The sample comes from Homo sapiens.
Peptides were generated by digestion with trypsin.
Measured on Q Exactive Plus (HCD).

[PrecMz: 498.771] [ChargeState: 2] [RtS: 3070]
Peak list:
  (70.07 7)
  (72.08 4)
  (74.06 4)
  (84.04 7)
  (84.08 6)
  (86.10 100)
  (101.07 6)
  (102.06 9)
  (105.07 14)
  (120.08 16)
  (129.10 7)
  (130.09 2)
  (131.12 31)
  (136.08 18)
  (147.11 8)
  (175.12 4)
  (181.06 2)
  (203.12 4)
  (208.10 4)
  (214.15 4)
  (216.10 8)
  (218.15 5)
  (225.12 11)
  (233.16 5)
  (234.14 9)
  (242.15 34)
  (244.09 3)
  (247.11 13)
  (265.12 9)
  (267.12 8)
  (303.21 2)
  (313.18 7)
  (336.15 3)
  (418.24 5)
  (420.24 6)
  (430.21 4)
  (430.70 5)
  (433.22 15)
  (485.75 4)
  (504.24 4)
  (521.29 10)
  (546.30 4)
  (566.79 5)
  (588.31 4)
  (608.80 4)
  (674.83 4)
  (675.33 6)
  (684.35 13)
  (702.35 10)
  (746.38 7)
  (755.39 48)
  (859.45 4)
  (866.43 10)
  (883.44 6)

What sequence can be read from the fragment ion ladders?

The precursor, m/z 498.771 with charge state 2+, has neutral mass 995.527 Da.

Reading from the C-terminal end, the y series starts at water plus a proton (19.018):
y1 147.11: +128.09 = K
y2 234.14: +87.03 = S
y4 420.24: +186.10 = tentatively S + V, order unknown
y5 521.29: +101.05 = T
y6 684.35: +163.06 = Y
y7 755.39: +71.04 = A
y8 883.44: +128.05 = Q
The whole peptide (MH+) lies 113.09 above the last y ion, matching L/I

Reading the b ions from the N-terminus, with a proton (1.007) as the start:
b2 242.15: +241.14 = tentatively L/I + Q, order unknown
b3 313.18: +71.03 = A

Putting the steps together: LQAYT[186.10]SK. This is not a full sequence. L is written for L/I.

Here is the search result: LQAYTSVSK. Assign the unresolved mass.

- SV: calculated 186.100, observed 186.10
Peptide mass: 995.529 Da (calculated).

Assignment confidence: 0.99
Annotation: {"86.10": "immonium L/I", "755.39": "y7", "242.15": "b2", "136.08": "immonium Y", "433.22": "y8-H2O 2+", "684.35": "y6", "247.11": "int(YT-H2O)", "225.12": "b2-NH3", "866.43": "y8-NH3", "521.29": "y5", "265.12": "int(YT)", "234.14": "y2", "147.11": "y1", "746.38": "b7-NH3", "129.10": "y1-H2O", "84.04": "immonium Q-NH3", "313.18": "b3", "84.08": "immonium K-NH3", "101.07": "immonium Q", "420.24": "y4", "883.44": "y8", "74.06": "immonium T", "214.15": "a2", "72.08": "immonium V", "336.15": "int(AYT)", "130.09": "y1-NH3"}